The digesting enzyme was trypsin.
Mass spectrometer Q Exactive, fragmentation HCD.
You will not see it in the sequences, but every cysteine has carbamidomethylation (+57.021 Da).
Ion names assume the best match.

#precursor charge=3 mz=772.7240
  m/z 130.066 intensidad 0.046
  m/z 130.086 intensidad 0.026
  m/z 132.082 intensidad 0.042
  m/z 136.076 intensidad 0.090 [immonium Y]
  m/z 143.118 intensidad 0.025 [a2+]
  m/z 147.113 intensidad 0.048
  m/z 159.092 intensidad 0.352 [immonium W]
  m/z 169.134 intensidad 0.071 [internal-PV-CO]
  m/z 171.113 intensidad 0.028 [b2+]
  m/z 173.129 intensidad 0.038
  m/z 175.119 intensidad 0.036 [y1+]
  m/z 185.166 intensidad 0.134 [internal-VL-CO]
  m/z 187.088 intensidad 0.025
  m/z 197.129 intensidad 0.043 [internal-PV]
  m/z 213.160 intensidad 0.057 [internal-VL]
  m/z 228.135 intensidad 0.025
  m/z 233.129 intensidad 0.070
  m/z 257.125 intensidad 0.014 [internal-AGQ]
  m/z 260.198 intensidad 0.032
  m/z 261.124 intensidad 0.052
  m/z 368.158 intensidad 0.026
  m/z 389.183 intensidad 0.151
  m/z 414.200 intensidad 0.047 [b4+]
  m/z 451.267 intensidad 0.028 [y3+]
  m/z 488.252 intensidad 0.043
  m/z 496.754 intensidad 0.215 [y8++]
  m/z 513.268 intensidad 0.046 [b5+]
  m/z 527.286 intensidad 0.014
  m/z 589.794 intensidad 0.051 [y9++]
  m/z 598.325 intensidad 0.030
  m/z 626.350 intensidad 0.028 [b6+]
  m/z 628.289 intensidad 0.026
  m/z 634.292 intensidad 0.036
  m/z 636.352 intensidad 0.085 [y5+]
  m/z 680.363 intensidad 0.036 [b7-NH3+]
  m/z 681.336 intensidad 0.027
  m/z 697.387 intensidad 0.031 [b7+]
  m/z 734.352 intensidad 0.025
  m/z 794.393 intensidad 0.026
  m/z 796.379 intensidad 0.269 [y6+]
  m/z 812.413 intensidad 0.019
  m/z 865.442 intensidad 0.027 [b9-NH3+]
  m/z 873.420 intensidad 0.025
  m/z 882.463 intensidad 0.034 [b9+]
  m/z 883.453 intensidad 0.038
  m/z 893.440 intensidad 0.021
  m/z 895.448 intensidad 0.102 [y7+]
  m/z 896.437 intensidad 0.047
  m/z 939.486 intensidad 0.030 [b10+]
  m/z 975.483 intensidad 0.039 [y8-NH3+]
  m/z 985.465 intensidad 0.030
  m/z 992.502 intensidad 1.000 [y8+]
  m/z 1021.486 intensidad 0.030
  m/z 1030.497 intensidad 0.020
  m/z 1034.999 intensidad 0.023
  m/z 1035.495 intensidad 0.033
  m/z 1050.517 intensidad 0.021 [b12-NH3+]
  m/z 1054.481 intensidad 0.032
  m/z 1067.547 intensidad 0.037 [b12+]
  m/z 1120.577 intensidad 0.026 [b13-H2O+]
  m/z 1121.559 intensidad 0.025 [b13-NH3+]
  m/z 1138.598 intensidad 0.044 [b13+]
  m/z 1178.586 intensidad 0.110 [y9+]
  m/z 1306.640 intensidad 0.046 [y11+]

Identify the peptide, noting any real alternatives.
VAENVLAGQGAGAWPVCGQYLR, almost certain, 99%

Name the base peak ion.
m/z: 992.502 | Ion: y8+ | Description: the last 8 residues (PVCGQYLR), charge 1+